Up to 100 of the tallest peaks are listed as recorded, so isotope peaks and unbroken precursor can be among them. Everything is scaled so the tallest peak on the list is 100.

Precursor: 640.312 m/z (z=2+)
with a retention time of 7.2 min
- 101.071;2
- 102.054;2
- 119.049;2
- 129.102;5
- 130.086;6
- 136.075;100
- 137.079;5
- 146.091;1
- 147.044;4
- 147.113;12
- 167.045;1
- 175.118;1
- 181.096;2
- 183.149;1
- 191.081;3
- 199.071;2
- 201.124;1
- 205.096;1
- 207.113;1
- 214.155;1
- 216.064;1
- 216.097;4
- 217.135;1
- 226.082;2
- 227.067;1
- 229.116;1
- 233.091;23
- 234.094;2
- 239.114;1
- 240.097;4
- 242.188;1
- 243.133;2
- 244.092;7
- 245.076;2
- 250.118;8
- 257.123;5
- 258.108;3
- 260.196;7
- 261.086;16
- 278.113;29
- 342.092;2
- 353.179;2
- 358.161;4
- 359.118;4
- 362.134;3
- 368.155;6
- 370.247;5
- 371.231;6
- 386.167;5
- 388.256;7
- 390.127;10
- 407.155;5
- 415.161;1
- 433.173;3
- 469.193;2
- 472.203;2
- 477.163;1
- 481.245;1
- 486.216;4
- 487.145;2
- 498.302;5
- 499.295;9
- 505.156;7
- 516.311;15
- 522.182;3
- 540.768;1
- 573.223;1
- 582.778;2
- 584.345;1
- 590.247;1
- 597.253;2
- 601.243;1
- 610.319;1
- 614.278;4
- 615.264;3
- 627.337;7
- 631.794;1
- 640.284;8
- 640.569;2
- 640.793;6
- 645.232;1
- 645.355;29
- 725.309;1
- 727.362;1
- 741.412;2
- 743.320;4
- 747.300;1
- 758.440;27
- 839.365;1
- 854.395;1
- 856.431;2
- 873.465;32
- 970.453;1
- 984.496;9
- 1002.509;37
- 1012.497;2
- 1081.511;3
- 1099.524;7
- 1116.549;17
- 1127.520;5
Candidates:
#1 YNEDLEQQIK [99%]
Calculated mass: 1278.6092 Da
Explained intensity: 78%
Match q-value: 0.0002
Precursor neutral mass: 1278.609 Da
Order not fixed by the main ion series: none
Assignments: y1 at 147.113, y2 at 260.196, y3 at 388.256, y4 at 516.311, y5 at 645.355, y6 at 758.440, y7 at 873.465, y8 at 1002.509, y9 at 1116.549, b2 at 278.113, b3 at 407.155, b4 at 522.182, y1-H2O at 129.102, y1-NH3 at 130.086, y2-H2O at 242.188, y3-H2O at 370.247, y3-NH3 at 371.231, y4-H2O at 498.302, y6-NH3 at 741.412, y7-NH3 at 856.431, y8-H2O at 984.496, y9-NH3 at 1099.524, b2-NH3 at 261.086, b3-NH3 at 390.127, b4-NH3 at 505.156, a2 at 250.118, p-NH3++ at 631.794, internal DL-CO at 201.124, internal NE-CO at 216.097, internal NE-H2O at 226.082, internal ED-H2O at 227.067, internal DL at 229.116, internal EQ-H2O at 240.097, internal LE at 243.133, internal NE at 244.092, internal ED at 245.076, internal QQ at 257.123, internal EQ at 258.108, internal EDL at 358.161, internal NED at 359.118, internal EQQ-H2O at 368.155, internal EQQ at 386.167, internal NEDL at 472.203, internal DLEQ at 486.216, imm Q at 101.071, imm E at 102.054, imm Y at 136.075, imm Y 13C at 137.079

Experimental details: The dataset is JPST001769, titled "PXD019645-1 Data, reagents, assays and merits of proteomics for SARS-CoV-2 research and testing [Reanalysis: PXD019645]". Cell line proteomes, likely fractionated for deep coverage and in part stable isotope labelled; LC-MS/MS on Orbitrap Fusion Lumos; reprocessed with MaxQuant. Protease for the digest: trypsin. Mass spectrometer used: Orbitrap Fusion Lumos.